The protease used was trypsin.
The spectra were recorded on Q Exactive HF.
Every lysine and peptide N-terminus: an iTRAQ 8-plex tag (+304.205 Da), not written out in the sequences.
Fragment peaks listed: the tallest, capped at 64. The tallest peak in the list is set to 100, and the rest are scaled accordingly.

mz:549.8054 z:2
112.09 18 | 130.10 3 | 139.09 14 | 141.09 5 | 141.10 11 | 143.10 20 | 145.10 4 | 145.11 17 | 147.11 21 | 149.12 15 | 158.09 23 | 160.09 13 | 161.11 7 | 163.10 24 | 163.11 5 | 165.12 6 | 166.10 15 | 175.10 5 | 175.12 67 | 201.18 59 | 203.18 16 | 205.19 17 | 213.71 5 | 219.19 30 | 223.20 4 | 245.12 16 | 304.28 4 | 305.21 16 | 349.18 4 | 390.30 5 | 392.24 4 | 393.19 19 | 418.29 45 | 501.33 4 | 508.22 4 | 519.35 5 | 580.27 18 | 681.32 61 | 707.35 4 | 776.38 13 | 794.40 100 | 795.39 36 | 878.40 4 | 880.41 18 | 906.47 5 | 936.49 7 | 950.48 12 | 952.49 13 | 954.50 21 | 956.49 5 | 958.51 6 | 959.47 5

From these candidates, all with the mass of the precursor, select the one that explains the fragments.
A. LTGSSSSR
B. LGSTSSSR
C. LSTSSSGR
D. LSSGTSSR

Answer: A
Matched b and y ions stand at 6 for A, 4 for B, 3 for C and 4 for D.

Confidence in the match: 90%
Identified fragments: [(175.12, "y1"), (349.18, "y3"), (580.27, "y6"), (681.32, "y7"), (418.29, "b1"), (519.35, "b2"), (158.09, "y1-NH3"), (245.12, "y2-NH3"), (501.33, "b2-H2O"), (390.30, "a1"), (112.09, "imm. R-NH3"), (305.21, "whole tag")]